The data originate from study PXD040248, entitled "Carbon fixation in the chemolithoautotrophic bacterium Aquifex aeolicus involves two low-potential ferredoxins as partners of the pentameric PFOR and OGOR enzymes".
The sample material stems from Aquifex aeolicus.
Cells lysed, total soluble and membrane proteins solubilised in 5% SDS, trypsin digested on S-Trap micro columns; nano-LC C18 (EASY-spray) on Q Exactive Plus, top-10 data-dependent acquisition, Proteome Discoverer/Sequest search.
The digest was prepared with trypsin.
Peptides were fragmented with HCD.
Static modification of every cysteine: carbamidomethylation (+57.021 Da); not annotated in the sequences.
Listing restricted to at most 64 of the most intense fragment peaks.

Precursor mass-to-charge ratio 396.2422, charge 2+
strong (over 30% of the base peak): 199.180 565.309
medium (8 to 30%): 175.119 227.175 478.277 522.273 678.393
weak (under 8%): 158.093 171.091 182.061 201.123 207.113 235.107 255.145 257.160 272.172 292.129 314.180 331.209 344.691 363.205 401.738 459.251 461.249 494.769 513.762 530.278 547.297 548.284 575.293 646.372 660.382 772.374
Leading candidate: LLSFGVR
Match confidence: 0.99
Close rivals: none in contention
PTMs: none
Calculated mass: 790.4701 Da
Precursor error: -0.3 ppm
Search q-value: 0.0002
Protein: Alanine--glyoxylate aminotransferase family protein (aq_1593, O67530)
Residues: 59-65
Protein's organism: Aquifex aeolicus
Order taken from the database: G5-V6
Assignments: y1-NH3 = 158.093 | y1 = 175.119 | a2 = 199.180 | int LS = 201.123 | int SF-CO = 207.113 | b2 = 227.175 | int SF = 235.107 | y2-NH3 = 257.160 | int SFG = 292.129 | y3-NH3 = 314.180 | y3 = 331.209 | y4-NH3 = 461.249 | y4 = 478.277 | y5-H2O = 547.297 | y5-NH3 = 548.284 | y5 = 565.309 | y6-H2O = 660.382 | y6 = 678.393